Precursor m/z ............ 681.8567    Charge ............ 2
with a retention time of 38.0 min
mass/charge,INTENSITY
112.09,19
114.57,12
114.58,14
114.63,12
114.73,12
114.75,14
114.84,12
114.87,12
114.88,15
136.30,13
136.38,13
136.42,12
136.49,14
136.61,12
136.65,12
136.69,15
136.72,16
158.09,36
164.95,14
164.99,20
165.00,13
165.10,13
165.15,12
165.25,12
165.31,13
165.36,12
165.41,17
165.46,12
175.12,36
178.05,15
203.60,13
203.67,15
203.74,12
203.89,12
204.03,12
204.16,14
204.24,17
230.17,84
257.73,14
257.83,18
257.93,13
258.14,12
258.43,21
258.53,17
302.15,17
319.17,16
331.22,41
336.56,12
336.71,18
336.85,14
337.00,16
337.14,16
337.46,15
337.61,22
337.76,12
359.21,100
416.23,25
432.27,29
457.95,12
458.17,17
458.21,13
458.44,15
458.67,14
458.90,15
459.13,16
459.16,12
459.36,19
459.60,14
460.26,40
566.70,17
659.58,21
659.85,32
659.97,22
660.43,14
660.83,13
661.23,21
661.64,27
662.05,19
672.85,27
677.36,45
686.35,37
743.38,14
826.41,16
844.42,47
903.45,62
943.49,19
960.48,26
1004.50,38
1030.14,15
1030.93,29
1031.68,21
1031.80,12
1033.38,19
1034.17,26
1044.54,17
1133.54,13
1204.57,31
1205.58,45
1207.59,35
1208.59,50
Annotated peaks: 175.12 (y1+), 319.17 (y3+), 677.36 (y7+), 903.45 (y9+), 1004.50 (y10+), 359.21 (b1+), 460.26 (b2+), 686.35 (b4+), 743.38 (b5+), 844.42 (b6+), 943.49 (b7+), 1044.54 (b8+), 158.09 (y1-NH3+), 302.15 (y3-NH3+), 826.41 (b6-H2O+), 331.22 (a1+), 432.27 (a2+), 672.85 (prec-H2O++), 112.09 (imm. R-NH3), 230.17 (intact tag)
Proposed peptides:
  (tmt)-ETPEGTVTSGR (prob. 0.99)
Modified residues: a TMT 6/10/11-plex tag on the N-terminus | Calculated monoisotopic mass: 1361.6990 Da | Share of listed intensity explained: 35% | Cleavages seen: 8 of 10 | Neutral mass: 1361.699 Da | Residues whose order the peaks leave open: P3-E4, S9-G10

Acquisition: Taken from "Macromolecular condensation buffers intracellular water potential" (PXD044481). The sample comes from Mus musculus. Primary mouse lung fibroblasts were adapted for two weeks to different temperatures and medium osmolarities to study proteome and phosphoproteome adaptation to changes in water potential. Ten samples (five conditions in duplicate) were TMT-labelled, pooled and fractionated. The sample: material: primary lung fibroblasts; tmt channels: control, hypoosmotic, hyperosmotic, low temperature, high temperature (duplicates) mixed in one run. The digest was prepared with trypsin. The instrument in this experiment was Q Exactive; ions were fragmented by HCD.